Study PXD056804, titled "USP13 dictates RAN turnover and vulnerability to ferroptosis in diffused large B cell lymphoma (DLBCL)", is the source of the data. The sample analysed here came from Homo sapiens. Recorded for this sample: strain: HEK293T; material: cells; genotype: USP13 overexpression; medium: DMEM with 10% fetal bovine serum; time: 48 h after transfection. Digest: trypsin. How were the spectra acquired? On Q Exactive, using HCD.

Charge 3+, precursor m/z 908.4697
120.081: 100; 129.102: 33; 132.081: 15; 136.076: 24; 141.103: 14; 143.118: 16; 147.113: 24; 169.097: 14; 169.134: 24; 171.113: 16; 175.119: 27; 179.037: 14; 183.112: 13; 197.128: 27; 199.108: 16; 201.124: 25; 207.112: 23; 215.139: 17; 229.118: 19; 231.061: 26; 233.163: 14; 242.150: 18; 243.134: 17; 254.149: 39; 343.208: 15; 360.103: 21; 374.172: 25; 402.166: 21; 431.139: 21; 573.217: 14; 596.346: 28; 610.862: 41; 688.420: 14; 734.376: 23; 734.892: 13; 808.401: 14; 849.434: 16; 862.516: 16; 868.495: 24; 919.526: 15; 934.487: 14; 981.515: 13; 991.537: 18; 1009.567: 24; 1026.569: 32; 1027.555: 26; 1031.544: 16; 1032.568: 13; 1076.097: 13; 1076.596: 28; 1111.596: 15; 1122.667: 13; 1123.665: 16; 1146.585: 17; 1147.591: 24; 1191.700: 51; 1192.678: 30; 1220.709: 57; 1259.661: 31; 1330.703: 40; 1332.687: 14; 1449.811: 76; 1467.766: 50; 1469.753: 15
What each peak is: 175.119 is y1, 231.061 is b2, 242.150 is internal-AAV, 360.103 is b3, 431.139 is b4, 573.217 is b6, 688.420 is y6, 734.376 is y13^2, 934.487 is y17^2, 1026.569 is y19^2, 1031.544 is y9, 1076.097 is y20^2, 1076.596 is y20^2 isotope, 1111.596 is y21^2, 1146.585 is y10, 1147.591 is y10 isotope, 1259.661 is y11, 1330.703 is y12, 1467.766 is y13
ID: DDEAAAVALSSLIHALDDLDMVAIVR
Match probability: 0.99
Could also be: -
Mods: none | Chemical formula: C117H195N31O41S | Matched intensity: 29% | Backbone bonds with an ion: 14 of 25 | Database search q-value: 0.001 | Protein: X-ray repair cross-complementing protein 5 (XRCC5, P13010) | Species: Homo sapiens | Precursor neutral mass: 2722.387 Da